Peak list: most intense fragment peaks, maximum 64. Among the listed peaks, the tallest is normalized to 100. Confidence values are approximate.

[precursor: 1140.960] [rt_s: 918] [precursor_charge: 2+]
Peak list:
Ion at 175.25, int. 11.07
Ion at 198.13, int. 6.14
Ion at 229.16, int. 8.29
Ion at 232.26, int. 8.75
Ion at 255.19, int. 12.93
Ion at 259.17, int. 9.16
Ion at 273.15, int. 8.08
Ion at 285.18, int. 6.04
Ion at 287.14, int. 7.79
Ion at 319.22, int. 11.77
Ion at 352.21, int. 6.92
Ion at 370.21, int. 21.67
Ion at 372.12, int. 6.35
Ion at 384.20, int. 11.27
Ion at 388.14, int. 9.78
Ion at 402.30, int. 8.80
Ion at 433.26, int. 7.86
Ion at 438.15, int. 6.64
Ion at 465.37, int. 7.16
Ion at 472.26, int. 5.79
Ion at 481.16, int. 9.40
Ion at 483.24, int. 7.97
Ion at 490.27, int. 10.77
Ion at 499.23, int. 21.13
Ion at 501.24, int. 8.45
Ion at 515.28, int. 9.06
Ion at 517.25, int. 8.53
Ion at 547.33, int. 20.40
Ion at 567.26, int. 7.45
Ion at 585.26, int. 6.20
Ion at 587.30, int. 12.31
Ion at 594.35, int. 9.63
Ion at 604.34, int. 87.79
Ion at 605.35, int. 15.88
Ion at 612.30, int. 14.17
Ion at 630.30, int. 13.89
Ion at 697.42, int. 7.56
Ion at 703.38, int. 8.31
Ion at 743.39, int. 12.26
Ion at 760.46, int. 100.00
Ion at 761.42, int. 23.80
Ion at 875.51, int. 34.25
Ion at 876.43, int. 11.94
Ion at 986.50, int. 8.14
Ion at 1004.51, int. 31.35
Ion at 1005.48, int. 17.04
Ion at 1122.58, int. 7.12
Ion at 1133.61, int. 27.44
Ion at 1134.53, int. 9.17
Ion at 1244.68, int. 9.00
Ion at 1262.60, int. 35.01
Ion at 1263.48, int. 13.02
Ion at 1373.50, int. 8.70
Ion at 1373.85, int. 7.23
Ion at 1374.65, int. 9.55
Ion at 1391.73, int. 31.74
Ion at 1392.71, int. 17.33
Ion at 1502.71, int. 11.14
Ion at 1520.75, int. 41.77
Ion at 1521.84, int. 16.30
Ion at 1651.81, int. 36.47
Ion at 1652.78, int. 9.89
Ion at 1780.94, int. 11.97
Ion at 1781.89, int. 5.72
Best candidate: LDGGGTEMEEEEEDGVGGGNSGR
Confidence in the match: high, 99%
Formula: C87H137N27O43S; Theoretical neutral mass: 2279.9084 Da; Explained intensity: 79%; Backbone bonds with an ion: 18 of 22; Protein: Uncharacterized protein LOC409665 isoform X1 (LOC409665, A0A7M7MUX1); Measured neutral mass: 2279.905 Da
Fragment ions:
175.25,y1
232.26,y2
319.22,y3
433.26,y4
490.27,y5
547.33,y6
604.34,y7
703.38,y8
760.46,y9
875.51,y10
1004.51,y11
1133.61,y12
567.26,y12++
1262.60,y13
1391.73,y14
1520.75,y15
1651.81,y16
1780.94,y17
229.16,b2
501.24,b6
630.30,b7
761.42,b8
472.26,y5-H2O
587.30,y7-NH3
986.50,y11-H2O
1244.68,y13-H2O
1373.85,y14-H2O
1374.65,y14-NH3
1502.71,y15-H2O
483.24,b6-H2O
612.30,b7-H2O
743.39,b8-H2O
605.35,y7 13C
876.43,y10 13C
1005.48,y11 13C
1134.53,y12 13C
1263.48,y13 13C
1392.71,y14 13C
1521.84,y15 13C
1652.78,y16 13C
1781.89,y17 13C

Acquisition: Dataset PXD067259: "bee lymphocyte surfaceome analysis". The sample comes from Apis mellifera. The sample: material: hemocytes; extract: cell-surface tryptic shaving peptides. Digestion: trypsin. Recorded with HCD fragmentation (instrument: Orbitrap Exploris 240). Low-resolution MS/MS; allow 0.5 m/z on fragment masses.